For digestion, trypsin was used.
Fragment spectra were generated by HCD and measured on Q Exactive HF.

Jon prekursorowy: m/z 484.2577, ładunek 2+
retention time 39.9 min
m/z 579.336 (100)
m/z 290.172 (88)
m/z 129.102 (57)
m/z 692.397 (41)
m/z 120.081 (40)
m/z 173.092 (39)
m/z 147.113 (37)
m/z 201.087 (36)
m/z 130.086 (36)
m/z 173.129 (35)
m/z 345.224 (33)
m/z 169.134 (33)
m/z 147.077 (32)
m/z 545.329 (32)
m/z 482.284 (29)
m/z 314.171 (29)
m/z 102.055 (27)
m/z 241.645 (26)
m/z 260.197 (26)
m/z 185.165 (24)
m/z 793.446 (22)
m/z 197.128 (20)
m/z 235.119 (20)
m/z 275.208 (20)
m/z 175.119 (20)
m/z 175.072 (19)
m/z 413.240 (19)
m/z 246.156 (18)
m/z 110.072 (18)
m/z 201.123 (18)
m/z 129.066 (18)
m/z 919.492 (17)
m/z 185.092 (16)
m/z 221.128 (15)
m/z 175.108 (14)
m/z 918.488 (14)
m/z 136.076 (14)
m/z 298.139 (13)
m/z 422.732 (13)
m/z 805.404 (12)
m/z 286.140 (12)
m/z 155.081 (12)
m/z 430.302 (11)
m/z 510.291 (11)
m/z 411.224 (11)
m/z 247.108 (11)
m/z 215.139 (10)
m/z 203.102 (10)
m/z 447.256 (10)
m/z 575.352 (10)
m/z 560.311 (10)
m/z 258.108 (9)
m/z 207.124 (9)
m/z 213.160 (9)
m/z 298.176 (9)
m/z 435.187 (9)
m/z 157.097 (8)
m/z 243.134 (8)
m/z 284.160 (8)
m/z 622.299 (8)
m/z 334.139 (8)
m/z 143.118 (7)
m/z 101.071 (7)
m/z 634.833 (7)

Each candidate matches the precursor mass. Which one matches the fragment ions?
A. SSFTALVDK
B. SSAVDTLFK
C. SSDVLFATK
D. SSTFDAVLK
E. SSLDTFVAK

Final answer: D, SSTFDAVLK. The counts of b and y ions that match are 4 for A, 3 for B, 3 for C, 7 for D and 3 for E.

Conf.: very strong, 99%
Assigned peaks: 120.081: immonium F, 129.102: y1-H2O, 130.086: y1-NH3, 147.077: a2, 147.113: y1, 175.072: b2, 258.108: b3-H2O, 260.197: y2, 286.140: int(DAV), 334.139: int(FDA), 430.302: y4, 435.187: int(TFDA), 545.329: y5, 692.397: y6, 793.446: y7
Another precursor seems to contribute: AEIVPVTTTVLDDKGDKK, 4+, precursor 483.02. Ions: 201.087: b2, 275.208: y2, 314.171: b3, 413.240: b4, 447.256: y4, 510.291: b5, 575.352: y5, 805.404: y7, 918.488: y8